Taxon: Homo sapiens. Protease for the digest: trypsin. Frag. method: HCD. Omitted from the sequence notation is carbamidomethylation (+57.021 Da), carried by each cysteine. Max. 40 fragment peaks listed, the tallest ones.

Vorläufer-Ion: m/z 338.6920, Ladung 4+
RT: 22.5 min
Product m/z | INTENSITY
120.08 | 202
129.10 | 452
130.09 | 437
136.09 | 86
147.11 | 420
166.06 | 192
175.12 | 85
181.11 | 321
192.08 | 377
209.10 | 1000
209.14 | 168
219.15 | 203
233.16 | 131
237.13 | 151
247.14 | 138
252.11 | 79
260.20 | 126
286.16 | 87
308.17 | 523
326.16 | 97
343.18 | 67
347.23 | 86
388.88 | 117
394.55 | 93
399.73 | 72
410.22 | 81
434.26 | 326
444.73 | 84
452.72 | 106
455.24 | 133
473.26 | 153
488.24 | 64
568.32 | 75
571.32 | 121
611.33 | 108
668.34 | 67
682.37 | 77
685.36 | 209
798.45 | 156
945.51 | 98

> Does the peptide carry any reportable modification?
No.

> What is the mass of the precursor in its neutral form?
1350.739 Da, calculated as (m/z − 1.00728) × 4.

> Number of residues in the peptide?
The peptide is 12 residues long.

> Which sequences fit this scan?
VAHVFLNHSSLK
Estimated confidence: 0.99

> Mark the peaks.
y1 = 147.11 | y2 = 260.20 | y3 = 347.23 | y4 = 434.26 | y5 = 571.32 | y5²⁺ = 286.16 | y6 = 685.36 | y6²⁺ = 343.18 | y7 = 798.45 | y7²⁺ = 399.73 | y8 = 945.51 | y8²⁺ = 473.26 | y10³⁺ = 394.55 | b3 = 308.17 | y1-H2O = 129.10 | y1-NH3 = 130.09 | y6-NH3 = 668.34 | AH-CO internal = 181.11 | AH internal = 209.10 | HV-CO internal = 209.14 | VF-CO internal = 219.15 | HV internal = 237.13 | VF internal = 247.14 | NH internal = 252.11 | AHVF internal = 455.24 | immonium F = 120.08

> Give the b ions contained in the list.
b3.

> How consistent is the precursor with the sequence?
m/z (calc) = 338.6925; error = -1.4 ppm.